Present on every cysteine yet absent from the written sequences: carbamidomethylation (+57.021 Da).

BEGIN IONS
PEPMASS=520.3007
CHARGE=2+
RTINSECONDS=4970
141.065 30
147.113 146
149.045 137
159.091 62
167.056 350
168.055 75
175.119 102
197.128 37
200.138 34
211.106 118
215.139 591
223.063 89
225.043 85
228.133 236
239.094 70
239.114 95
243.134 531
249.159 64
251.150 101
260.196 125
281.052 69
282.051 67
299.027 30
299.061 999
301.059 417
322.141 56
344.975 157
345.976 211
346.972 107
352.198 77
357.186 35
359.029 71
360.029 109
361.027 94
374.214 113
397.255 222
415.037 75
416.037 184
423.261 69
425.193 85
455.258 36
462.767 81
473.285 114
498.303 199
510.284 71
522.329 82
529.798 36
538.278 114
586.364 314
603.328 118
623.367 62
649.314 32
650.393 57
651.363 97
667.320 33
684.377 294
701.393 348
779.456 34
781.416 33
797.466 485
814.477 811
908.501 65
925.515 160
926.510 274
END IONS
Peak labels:
- y(1) +K, 147.113
- y(2) +L, 260.196
- y(3) +H, 397.255
- y(4) +T, 498.303
- y(5) +W, 684.377
- y(6) +L, 797.466
- y(7) +E, 926.510
- b(2) +IE, 243.134
- y(6)-H2O, 779.456
- y(7)-H2O, 908.501
- a(2), 215.139
- int(THL), 352.198
- int(WTH), 425.193
- int(LWTH), 538.278
- imm(W), 159.091
Ranked matches:
- IELWTHLK | 0.99
Cleavages seen: 7 of 7
From protein: Lipopolysaccharide biosynthesis protein (rffA, Q6MLY2)
Neutral mass: 1038.587 Da
Order not fixed by the main ion series: none

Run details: Recorded for this sample: organism: Bdellovibrio bacteriovorus; material: cells; extract: whole cell extract; method: Q Exactive, HCD, 120 min gradient. Digest: trypsin. For these spectra the fragmentation method was HCD.